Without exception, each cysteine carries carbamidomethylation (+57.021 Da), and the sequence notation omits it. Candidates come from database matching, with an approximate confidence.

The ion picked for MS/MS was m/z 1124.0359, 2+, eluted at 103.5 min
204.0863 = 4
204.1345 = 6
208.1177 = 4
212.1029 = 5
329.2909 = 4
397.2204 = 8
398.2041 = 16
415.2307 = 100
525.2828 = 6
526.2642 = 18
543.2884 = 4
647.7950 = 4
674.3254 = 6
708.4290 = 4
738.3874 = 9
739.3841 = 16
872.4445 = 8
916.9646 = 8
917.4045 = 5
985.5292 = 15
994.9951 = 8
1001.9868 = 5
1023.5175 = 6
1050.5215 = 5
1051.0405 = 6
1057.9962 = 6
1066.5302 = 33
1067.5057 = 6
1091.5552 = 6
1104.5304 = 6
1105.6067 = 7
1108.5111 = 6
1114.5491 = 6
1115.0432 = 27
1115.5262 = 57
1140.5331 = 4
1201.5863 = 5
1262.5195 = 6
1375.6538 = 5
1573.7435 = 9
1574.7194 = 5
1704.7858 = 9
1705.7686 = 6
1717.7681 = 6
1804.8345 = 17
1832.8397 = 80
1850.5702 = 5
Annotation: 204.1345 = y2, 212.1029 = int PN, 397.2204 = y4-H2O, 398.2041 = y4-NH3, 415.2307 = y4, 526.2642 = y5-NH3, 543.2884 = y5, 674.3254 = y6, 872.4445 = b8, 917.4045 = y8, 985.5292 = b9, 1057.9962 = y19-NH3++, 1066.5302 = y19++, 1115.0432 = p-H2O++, 1115.5262 = p-NH3++, 1201.5863 = b11, 1262.5195 = y11, 1573.7435 = b14, 1704.7858 = b15, 1804.8345 = a16, 1832.8397 = b16
Leading candidate: DSLGTREILSEENEMQPNGK - 0.90
Mods: none; Theoretical neutral mass: 2246.0485 Da; Bond coverage: 9 of 19; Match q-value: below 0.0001; Protein match: Long-chain-fatty-acid--CoA ligase 4 (Acsl4, Q9QUJ7); Location: 94-113; Measured neutral mass: 2246.057 Da; Order not shown by the fragments: S2-I8, S10-E11, N13-E14, P17-N18, G19-K20

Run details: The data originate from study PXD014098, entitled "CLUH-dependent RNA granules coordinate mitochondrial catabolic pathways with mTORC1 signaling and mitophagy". Sample origin: Mus musculus. Recorded for this sample: material: primary hepatocytes; genotype: liver-specific Cluh knockout. Proteins were digested with trypsin. Instrument: Q Exactive; fragmentation: HCD.